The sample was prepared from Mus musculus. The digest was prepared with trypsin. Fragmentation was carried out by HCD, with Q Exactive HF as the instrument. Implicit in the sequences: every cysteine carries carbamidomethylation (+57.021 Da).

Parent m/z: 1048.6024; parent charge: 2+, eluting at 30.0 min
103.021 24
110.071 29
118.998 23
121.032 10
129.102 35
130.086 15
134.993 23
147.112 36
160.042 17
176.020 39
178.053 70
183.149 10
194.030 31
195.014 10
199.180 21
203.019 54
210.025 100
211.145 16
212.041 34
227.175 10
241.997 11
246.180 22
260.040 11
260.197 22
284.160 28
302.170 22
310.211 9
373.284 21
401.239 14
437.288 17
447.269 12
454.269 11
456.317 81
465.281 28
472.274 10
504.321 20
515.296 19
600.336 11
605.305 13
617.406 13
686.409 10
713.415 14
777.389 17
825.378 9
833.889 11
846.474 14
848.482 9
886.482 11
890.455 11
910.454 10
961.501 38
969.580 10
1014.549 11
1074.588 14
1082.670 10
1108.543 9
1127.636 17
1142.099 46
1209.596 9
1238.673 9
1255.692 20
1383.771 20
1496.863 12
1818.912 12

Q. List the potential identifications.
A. TTVVAQLKQLQAETEPIVK [near certain]

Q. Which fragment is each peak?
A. 147.112 y1 | 246.180 y2 | 456.317 y4 | 686.409 y6 | 886.482 y8 | 1014.549 y9 | 1127.636 y10 | 1255.692 y11 | 1383.771 y12 | 1496.863 y13 | 848.482 y15^2 | 302.170 b3 | 401.239 b4 | 472.274 b5 | 600.336 b6 | 713.415 b7 | 969.580 b9 | 1082.670 b10 | 129.102 y1-H2O | 130.086 y1-NH3 | 1238.673 y11-NH3 | 284.160 b3-H2O | 454.269 b5-H2O | 310.211 PIV internal

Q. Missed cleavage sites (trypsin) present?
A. 1 missed: after K8.